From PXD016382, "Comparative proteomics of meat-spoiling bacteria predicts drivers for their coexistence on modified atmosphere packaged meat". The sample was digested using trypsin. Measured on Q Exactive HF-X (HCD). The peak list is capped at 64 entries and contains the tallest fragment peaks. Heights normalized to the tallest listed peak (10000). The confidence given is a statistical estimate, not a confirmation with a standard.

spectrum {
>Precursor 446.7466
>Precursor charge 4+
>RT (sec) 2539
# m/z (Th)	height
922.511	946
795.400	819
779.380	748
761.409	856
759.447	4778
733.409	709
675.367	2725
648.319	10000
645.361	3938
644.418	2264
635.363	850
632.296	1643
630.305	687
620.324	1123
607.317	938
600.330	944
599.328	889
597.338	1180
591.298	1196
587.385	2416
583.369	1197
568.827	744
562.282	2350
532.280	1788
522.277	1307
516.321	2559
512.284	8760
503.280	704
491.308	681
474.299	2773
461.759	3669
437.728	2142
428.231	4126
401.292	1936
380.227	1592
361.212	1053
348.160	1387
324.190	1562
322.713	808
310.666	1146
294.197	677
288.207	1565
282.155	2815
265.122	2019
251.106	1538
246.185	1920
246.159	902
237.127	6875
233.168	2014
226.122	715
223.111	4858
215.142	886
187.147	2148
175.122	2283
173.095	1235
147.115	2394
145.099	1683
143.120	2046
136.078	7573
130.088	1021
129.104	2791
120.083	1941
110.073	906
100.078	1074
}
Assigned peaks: [(175.12, "y_1 +R"), (288.21, "y_2 +L"), (401.29, "y_3 +I"), (516.32, "y_4 +D"), (644.42, "y_5 +K"), (322.71, "y_5(2+)"), (759.45, "y_6 +D"), (380.23, "y_6(2+)"), (922.51, "y_7 +Y"), (461.76, "y_7(2+)"), (512.28, "y_8(2+) +T"), (568.83, "y_9(2+) +I"), (597.34, "y_10(2+) +G"), (428.23, "b_4"), (591.30, "b_5 +Y"), (648.32, "b_6 +G"), (761.41, "b_7 +I"), (503.28, "y_8-H2O(2+)"), (120.08, "b_2-NH3(2+)"), (630.31, "b_6-H2O"), (620.32, "a_6"), (733.41, "a_7"), (187.15, "IT-CO internal"), (215.14, "IT internal"), (237.13, "TY-CO internal"), (265.12, "TY internal"), (136.08, "Imm-Y")]
Proposed sequence: VRGDYGITYDKDILR, 0.99
Modifications: none; Elemental formula: C79H126N22O25; Calculated mass: 1782.9264 Da; Precursor error: +17.3 ppm; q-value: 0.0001; Source protein: DUF1846 domain-containing protein (BTBSAS_50129, A0A1D2LNM7); Residues: 82-96; Residues whose order the peaks leave open: V1-D4